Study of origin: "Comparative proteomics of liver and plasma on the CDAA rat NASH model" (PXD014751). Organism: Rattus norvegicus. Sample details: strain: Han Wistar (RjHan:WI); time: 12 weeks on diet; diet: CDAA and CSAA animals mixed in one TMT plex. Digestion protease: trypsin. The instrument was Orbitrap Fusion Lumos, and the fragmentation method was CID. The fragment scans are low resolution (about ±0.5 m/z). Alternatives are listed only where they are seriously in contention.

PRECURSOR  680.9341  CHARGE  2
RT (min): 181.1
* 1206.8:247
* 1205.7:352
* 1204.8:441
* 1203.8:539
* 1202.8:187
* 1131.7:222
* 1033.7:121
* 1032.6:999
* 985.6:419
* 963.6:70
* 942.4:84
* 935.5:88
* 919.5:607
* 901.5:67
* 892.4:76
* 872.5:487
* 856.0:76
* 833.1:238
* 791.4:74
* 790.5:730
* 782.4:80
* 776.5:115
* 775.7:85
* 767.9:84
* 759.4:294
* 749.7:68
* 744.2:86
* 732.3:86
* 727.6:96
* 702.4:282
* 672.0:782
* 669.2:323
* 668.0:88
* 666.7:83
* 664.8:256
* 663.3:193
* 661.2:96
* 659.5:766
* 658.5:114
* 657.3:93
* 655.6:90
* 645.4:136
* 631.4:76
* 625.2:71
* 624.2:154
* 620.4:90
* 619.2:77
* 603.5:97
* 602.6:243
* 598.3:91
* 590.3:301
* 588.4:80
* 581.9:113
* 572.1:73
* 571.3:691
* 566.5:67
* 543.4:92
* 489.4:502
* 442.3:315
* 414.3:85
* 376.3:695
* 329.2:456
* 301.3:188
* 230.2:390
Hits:
#1 (tmt)-VIEMGLLK(tmt) 0.99
Elemental formula: C57[13C]8H115N11[15N]2O15S | Theoretical neutral mass: 1359.8565 Da | Bond coverage: 7 of 7 | Source protein: Aldehyde oxidase 1 (Aox1, Q9Z0U5) | Organism: Rattus norvegicus | Precursor neutral mass: 1359.854 Da | Residues whose order the peaks leave open: none
Ions assigned: 376.3: y1, 489.4: y2, 602.6: y3, 659.5: y4, 790.5: y5, 919.5: y6, 1032.6: y7, 329.2: b1, 442.3: b2, 571.3: b3, 702.4: b4, 759.4: b5, 872.5: b6, 985.6: b7, 901.5: y6-H2O, 301.3: a1, 414.3: a2, 543.4: a3, 672.0: precursor-H2O^2, 603.5: y3 isotope, 791.4: y5 isotope, 1033.7: y7 isotope